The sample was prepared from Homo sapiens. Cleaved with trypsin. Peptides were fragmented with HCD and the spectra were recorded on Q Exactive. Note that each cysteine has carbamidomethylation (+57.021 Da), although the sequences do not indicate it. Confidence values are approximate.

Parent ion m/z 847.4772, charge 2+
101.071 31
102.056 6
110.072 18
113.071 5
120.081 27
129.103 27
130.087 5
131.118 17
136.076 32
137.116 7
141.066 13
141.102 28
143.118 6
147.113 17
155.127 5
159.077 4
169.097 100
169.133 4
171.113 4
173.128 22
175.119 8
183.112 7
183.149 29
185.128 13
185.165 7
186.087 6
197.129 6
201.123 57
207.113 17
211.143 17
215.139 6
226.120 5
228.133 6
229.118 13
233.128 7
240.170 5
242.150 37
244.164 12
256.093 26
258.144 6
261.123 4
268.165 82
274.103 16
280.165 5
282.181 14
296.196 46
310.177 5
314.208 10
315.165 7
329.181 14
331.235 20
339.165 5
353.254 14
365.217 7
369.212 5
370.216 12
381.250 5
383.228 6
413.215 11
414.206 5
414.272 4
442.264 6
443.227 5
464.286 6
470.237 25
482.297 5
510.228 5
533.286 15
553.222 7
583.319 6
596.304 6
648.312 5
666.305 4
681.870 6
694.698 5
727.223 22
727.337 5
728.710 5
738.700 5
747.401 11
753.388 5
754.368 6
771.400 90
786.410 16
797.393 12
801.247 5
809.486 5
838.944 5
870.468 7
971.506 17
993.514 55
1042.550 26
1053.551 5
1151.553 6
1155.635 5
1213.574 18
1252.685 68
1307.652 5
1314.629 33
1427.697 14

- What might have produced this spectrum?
    ISLQPIATVPNGGTTPK	99%

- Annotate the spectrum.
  [(101.071, "imm. Q"), (129.103, "y1-H2O"), (130.087, "y1-NH3"), (147.113, "y1"), (173.128, "a2"), (183.112, "b2-H2O"), (201.123, "b2"), (244.164, "y2"), (282.181, "int PIA"), (296.196, "b3-H2O"), (314.208, "b3"), (329.181, "int SLQ"), (369.212, "int ATVP"), (383.228, "int PIAT"), (414.272, "a4"), (442.264, "b4"), (482.297, "int PIATV"), (681.870, "y14-H2O(2+)"), (753.388, "y8-H2O"), (754.368, "y8-NH3"), (771.400, "y8"), (870.468, "y9"), (971.506, "y10"), (1042.550, "y11"), (1155.635, "y12"), (1252.685, "y13")]